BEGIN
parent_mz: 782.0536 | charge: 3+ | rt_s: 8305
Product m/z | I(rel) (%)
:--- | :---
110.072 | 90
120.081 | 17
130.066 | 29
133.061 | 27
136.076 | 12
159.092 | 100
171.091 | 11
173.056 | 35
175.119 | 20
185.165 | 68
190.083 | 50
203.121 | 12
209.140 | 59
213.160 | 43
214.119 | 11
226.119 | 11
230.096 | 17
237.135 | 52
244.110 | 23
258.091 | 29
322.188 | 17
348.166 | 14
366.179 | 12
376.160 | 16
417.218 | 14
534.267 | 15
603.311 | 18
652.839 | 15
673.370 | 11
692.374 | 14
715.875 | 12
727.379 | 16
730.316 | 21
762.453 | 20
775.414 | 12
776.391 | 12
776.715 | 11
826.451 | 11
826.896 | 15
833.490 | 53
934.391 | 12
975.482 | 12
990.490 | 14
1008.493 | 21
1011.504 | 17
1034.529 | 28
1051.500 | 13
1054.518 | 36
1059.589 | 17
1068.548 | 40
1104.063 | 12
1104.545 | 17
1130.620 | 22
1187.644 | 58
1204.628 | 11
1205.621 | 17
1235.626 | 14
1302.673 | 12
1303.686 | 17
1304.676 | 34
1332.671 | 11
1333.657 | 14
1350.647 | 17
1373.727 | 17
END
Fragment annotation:
Imm-H 110.072
a2 209.140
b2 237.135
y9 1068.548
y18++ 1054.518
y1 175.119
y10++ 603.311
b9 1011.504
y10 1205.621
Imm-F 120.081
y5 727.379
y14++ 826.896
b3-H2O 348.166
y11 1333.657
b6 692.374
Imm-Y 136.076
b3 366.179
precursor-NH3+++ 776.391
y19++ 1104.063
y6 826.451
y3++ 226.119
Best match: HVEVQVFGDQHGNAVYLFER 0.99
Elemental formula: C106H154N30O31
Error: -0.3 ppm
Bonds covered: 11 of 19
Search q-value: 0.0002
Stretches of unproven order: V4-V6, F7-D9, G12-A14, Y16-L17, F18-E19

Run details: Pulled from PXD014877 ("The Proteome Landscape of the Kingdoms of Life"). Conditions of this sample: organism: Gallus gallus; fraction: high-pH fraction 7. enzyme=trypsin. Run on Q Exactive, fragmented with HCD.